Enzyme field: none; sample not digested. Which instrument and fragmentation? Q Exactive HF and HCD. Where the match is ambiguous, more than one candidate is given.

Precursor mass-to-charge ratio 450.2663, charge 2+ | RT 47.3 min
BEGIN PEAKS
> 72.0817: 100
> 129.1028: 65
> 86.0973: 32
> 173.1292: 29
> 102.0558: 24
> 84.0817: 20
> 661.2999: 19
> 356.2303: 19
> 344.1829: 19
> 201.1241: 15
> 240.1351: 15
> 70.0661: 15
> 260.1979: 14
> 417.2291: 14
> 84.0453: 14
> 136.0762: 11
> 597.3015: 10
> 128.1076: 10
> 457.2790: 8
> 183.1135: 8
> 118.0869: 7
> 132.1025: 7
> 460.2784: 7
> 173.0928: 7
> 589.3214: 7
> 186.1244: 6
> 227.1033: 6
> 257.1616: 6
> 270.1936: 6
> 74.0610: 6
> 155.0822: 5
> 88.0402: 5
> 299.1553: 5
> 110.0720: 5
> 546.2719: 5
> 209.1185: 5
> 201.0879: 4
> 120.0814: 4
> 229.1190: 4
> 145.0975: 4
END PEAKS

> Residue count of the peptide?
Residue count: 9.

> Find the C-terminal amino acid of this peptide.
V, that is, valine.

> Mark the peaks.
imm(P) = 70.0661; imm(V) = 72.0817; imm(T) = 74.0610; imm(E-H2O) = 84.0453; imm(K-NH3) = 84.0817; imm(E) = 102.0558; y1 = 118.0869; a2 = 173.1292; b2-H2O = 183.1135; b2 = 201.1241; y2-H2O = 229.1190; int. AGK = 257.1616; y3 = 344.1829; int. AGKV = 356.2303; b5 = 457.2790

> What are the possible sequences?
* VTAGKVPEV	almost certain, 98%
Looks chimeric with: RLM[Oxidation]EDVEAEKL, charge 3, m/z 450.23; its peaks: y1 = 132.1025; y2 = 260.1979; b2 = 270.1936; b3 = 417.2291; y4 = 460.2784; b4 = 546.2719; y5 = 589.3214; b5 = 661.2999